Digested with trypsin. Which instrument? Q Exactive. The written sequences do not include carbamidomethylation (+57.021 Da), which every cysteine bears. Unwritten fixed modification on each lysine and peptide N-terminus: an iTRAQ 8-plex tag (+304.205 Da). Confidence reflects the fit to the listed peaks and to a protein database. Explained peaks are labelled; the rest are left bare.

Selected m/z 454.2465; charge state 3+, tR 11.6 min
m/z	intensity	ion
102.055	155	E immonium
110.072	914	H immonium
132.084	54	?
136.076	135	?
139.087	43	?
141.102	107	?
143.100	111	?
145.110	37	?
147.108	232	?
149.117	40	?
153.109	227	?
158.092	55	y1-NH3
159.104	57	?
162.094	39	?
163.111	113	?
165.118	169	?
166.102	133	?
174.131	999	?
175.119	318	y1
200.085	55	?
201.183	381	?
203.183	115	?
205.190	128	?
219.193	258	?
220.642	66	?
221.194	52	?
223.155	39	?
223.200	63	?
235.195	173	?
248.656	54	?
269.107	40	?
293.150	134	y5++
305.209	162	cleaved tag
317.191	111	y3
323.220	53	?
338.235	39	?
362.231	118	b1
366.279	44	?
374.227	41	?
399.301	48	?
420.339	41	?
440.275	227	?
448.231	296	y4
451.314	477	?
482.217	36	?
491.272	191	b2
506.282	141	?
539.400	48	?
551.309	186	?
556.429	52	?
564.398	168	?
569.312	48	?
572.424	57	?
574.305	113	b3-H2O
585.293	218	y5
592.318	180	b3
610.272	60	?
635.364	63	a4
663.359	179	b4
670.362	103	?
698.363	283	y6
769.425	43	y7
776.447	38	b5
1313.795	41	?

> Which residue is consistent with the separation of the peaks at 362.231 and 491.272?
A gap of 129.041 fits glutamate (E), residue mass 129.043.

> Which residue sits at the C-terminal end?
R, that is, arginine.

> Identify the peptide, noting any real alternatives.
GETALHMAAR
Match probability: 0.99
Other contenders: none in contention

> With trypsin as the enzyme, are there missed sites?
None.

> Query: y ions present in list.
y1, y3, y4, y5, y6 and y7.

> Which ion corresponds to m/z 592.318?
m/z 592.318: b3, the first 3 residues (GET), charge 1+.